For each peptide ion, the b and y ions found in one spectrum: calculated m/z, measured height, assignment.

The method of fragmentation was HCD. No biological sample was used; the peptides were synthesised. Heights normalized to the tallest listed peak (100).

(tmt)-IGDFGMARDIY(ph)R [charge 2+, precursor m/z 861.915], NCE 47
175.119 74 y1
343.254 44 b1
400.276 19 b2
418.149 12 y2
515.303 100 b3
531.233 60 y3
539.289 7 b8++
596.803 7 b9++
646.260 22 y4
662.371 13 b4
719.393 45 b5
921.470 10 b7

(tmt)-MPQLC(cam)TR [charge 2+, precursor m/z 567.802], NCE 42
175.119 50 y1
276.167 9 y2
361.211 75 b1
387.700 3 y6++
436.197 9 y3
458.263 7 b2
549.281 12 y4
586.322 57 b3
677.340 8 y5
699.406 22 b4
774.393 100 y6
859.437 8 b5

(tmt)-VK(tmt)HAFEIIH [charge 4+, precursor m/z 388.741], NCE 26
156.077 57 y1
269.161 12 y2
275.190 29 b3+++
298.869 14 b4+++
329.239 1 b1
329.682 7 y5++
343.752 40 b2++
347.892 6 b5+++
365.200 3 y6++
382.245 11 y3
390.906 32 b6+++
412.281 100 b3++
428.601 7 b7+++
433.730 1 y7++
447.800 41 b4++
466.295 3 b8+++
511.287 21 y4
521.334 5 b5++
585.855 36 b6++
642.397 23 b7++
658.356 11 y5
729.393 3 y6

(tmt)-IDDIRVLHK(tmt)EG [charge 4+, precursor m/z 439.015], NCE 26
394.250 100 y8+++
397.906 6 b8+++
432.593 4 y9+++
458.281 2 b2
516.992 6 b9+++
527.827 5 b7++
562.340 3 y3
573.308 29 b3

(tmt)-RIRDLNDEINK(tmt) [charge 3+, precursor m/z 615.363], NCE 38
328.232 12 b3++
376.276 26 y1
385.745 34 b4++
442.287 4 b5++
490.319 36 y2
499.309 12 b6++
556.822 100 b7++
603.403 23 y3
621.344 19 b8++
677.886 5 b9++
729.909 10 y10++
732.445 53 y4
734.907 6 b10++
770.483 3 b4
847.472 8 y5
961.515 3 y6
1074.599 18 y7
1189.626 3 y8